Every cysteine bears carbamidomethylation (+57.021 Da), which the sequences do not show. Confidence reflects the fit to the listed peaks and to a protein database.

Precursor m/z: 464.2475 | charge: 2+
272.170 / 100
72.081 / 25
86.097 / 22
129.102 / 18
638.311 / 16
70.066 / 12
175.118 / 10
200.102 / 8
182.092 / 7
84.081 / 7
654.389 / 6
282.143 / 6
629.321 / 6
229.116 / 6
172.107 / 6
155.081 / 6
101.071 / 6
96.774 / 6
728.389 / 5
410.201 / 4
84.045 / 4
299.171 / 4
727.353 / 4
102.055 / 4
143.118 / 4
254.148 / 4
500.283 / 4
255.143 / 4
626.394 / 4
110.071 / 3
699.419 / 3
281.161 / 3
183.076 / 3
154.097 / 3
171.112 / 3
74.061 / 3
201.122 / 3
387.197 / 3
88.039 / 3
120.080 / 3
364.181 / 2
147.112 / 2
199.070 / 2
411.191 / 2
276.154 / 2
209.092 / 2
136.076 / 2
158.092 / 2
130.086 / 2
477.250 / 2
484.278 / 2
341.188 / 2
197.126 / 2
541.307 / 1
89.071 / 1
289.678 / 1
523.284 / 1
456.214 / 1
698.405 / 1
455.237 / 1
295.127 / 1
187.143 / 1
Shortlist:
#1 QAVEIDPR: secure
Mods: none | Elemental formula: C39H66N12O14 | Precursor error: -1.8 ppm | Backbone bonds with an ion: 6 of 7 | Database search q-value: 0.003 | Observed mass: 926.480 Da | Order not shown by the fragments: Q1-A2
Marked peaks:
| m/z | ion |
|---|---|
| 70.066 | imm P |
| 72.081 | imm V |
| 84.045 | imm E-H2O |
| 86.097 | imm L/I |
| 88.039 | imm D |
| 101.071 | a1 |
| 102.055 | imm E |
| 143.118 | internal-AV-CO |
| 158.092 | y1-NH3 |
| 171.112 | internal-AV |
| 172.107 | a2 |
| 175.118 | y1 |
| 182.092 | b2-H2O |
| 183.076 | b2-NH3 |
| 200.102 | b2 |
| 201.122 | internal-VE-CO |
| 229.116 | internal-VE |
| 255.143 | y2-NH3 |
| 272.170 | y2 |
| 281.161 | b3-H2O |
| 282.143 | b3-NH3 |
| 299.171 | b3 |
| 387.197 | y3 |
| 410.201 | b4-H2O |
| 411.191 | b4-NH3 |
| 455.237 | p-H2O 2+ |
| 500.283 | y4 |
| 523.284 | b5-H2O |
| 629.321 | y5 |
| 638.311 | b6-H2O |
| 728.389 | y6 |

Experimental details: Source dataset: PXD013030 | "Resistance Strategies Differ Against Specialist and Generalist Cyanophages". Digestion enzyme: trypsin. Setup: Q Exactive, HCD.